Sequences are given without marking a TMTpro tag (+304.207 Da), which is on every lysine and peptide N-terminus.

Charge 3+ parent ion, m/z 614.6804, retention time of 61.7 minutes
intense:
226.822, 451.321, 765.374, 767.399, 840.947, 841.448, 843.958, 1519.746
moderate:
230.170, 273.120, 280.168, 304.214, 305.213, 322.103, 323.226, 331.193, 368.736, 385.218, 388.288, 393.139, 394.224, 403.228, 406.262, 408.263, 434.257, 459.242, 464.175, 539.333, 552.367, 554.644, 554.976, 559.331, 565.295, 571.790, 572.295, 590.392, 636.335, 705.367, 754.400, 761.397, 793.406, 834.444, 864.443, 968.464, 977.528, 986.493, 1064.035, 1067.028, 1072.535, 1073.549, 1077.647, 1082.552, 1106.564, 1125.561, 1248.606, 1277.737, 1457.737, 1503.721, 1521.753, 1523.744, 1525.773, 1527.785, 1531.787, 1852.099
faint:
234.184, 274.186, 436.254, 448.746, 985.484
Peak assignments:
| m/z | ion |
|---|---|
| 451.321 | y1 +K |
| 304.214 | y2^2 +R |
| 368.736 | y3^2 +E |
| 1077.647 | y6 +VLE |
| 539.333 | y6^2 |
| 1277.737 | y8 +AE |
| 434.257 | b1 +E |
| 565.295 | b2 +M |
| 636.335 | b3 +A |
| 765.374 | b4 +E |
| 864.443 | b5 +V |
| 977.528 | b6 +L |
| 1106.564 | b7 +E |
| 590.392 | y2-NH3 |
| 406.262 | a1 |
| 305.213 | tag ion |
Putative IDs:
1. EMAEVLEERK [0.99]
Mods: only the fixed ones
Elemental formula: C67[13C]14H138N16[15N]4O25S
Mass error: -1.1 ppm
Matched intensity: 21%
Bond coverage: 9 of 9
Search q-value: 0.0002
Protein: Putative methyl accepting chemotaxis protein (Bd1340, Q6MNB9)
Location: 93-102
Taxon: Bdellovibrio bacteriovorus

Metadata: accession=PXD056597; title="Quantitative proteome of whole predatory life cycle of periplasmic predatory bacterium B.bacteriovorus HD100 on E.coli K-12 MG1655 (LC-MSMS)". The specimen is from Bdellovibrio bacteriovorus HD100. Conditions of this sample: strain: HD100 and K-12 MG1655; material: cell pellet; genotype: wild type; medium: Ca/HEPES buffer. Protease: trypsin. Spectra were acquired on Orbitrap Fusion Lumos.